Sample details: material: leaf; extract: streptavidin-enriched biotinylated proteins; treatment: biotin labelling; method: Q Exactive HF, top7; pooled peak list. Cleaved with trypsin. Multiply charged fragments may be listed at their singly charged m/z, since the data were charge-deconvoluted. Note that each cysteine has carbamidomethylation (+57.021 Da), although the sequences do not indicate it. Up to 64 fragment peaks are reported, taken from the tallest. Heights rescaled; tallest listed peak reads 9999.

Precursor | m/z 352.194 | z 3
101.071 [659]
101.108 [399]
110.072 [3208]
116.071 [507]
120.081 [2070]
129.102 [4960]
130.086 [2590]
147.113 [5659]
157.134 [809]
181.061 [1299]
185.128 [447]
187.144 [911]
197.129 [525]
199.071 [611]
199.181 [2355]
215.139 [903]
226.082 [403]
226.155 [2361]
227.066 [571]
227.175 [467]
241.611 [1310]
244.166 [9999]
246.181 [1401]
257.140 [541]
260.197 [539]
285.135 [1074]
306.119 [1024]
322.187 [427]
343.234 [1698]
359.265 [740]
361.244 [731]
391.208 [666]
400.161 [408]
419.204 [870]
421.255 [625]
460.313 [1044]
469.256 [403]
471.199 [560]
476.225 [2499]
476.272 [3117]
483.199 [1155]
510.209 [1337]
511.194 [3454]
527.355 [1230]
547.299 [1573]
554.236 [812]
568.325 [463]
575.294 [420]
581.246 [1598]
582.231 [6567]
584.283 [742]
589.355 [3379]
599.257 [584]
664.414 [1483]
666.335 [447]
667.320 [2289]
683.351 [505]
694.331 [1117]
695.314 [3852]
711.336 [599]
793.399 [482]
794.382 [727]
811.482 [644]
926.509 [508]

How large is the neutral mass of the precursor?
The value is 1053.560 Da, the product of (m/z − 1.00728) and 3.

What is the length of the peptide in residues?
The peptide is 9 residues long.

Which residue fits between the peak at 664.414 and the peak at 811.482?
Taking the difference yields 147.068, in agreement with phenylalanine (F), residue mass 147.068.

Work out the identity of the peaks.
y2	244.166
b5-NH3	582.231
y1	147.113
y1-H2O	129.102
b6-NH3	695.314
b4-NH3	511.194
Imm-H	110.072
y1-NH3	130.086
y2-H2O	226.155
Imm-F	120.081
y3	343.234
b5-H2O	581.246
y6	664.414
b4-H2O	510.209
y5	527.355
b6-H2O	694.331
int. FH	285.135
int. AI-CO	157.134
b7-NH3	794.382
a1	101.071
y7	811.482
int. HAIV	421.255
b5	599.257
b2-NH3	227.066
int. DFHA	471.199
int. FH-CO	257.140
int. VP	197.129
y8	926.509
b7-H2O	793.399
int. AI	185.128
int. HAI	322.187
int. DFH	400.161
b2-H2O	226.082
int. FHAI	469.256
Imm-K	101.108

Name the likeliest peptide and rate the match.
QDFHAIVPK [high, 99%]

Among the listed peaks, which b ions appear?
b5.

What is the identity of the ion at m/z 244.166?
The signal at m/z 244.166 is annotated y2: the last 2 residues (PK), charge 1+.

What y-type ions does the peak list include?
y1, y2, y3, y5, y6, y7 and y8.